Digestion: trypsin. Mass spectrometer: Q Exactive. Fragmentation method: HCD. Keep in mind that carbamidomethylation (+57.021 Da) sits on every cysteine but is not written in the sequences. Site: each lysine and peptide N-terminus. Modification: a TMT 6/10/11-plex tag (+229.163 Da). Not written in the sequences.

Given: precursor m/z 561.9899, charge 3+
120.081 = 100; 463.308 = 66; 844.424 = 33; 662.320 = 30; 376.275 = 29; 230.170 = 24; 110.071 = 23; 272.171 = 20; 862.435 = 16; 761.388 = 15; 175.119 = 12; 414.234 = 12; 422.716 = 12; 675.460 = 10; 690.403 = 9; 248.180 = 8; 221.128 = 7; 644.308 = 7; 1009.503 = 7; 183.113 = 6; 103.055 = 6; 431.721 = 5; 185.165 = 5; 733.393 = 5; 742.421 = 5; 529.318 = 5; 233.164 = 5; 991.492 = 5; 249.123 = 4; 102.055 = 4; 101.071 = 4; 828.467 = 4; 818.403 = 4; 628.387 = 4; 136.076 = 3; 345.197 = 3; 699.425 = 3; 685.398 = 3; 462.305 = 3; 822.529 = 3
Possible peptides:
#1 DTDTVTFLVSK | 0.99
Mods: only the fixed ones | Precursor error: -1.1 ppm | Intensity explained: 69% | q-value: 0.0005 | Residues whose order the peaks leave open: T2-T4, L8-V9
Assignments: 120.081 (Imm-F), 221.128 (int(TF-CO)), 230.170 (tag ion), 249.123 (int(TF)), 345.197 (b1), 376.275 (y1), 463.308 (y2), 644.308 (b4-H2O), 662.320 (b4), 675.460 (y4), 733.393 (a5), 761.388 (b5), 822.529 (y5), 844.424 (b6-H2O), 862.435 (b6), 991.492 (b7-H2O), 1009.503 (b7)